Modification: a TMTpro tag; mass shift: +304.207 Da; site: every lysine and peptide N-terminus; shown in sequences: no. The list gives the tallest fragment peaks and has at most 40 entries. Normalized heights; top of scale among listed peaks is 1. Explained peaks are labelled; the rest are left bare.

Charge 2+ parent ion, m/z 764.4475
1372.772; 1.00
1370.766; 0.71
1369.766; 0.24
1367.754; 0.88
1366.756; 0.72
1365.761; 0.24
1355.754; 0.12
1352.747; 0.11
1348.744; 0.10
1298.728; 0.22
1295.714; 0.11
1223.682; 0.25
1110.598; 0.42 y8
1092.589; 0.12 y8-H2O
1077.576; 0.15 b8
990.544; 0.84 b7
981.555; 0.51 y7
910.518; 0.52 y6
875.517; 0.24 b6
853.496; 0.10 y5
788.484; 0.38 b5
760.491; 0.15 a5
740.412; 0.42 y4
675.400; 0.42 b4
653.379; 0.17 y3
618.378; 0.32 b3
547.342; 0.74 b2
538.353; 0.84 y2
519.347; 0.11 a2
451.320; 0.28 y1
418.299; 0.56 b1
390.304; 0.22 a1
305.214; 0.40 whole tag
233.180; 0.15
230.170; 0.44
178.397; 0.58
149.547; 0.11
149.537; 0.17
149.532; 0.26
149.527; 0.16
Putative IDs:
1. LEAGLSDSK (prob. 99%)
PTMs: only the fixed ones | Chemical formula: C54[13C]14H116N12[15N]4O22 | Theoretical neutral mass: 1526.8801 Da | Bond coverage: 8 of 8 | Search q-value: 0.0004 | Source protein: Tropomyosin-1 (TPM1, P17536) | Organism: Saccharomyces cerevisiae | Observed mass: 1526.880 Da

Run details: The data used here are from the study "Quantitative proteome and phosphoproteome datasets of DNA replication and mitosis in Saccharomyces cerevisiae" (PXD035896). This sample is of Saccharomyces cerevisiae origin. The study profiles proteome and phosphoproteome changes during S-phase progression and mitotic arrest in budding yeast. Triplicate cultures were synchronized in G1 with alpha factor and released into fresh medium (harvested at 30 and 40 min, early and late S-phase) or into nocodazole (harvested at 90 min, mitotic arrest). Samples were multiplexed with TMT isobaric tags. Recorded for this sample: strain: W303; material: cells; genotype: wild type; medium: YEPD (yeast extract, peptone, glucose); method: TMT isobaric labelling. The protein sample was treated with trypsin for digestion. Dissociation method: HCD.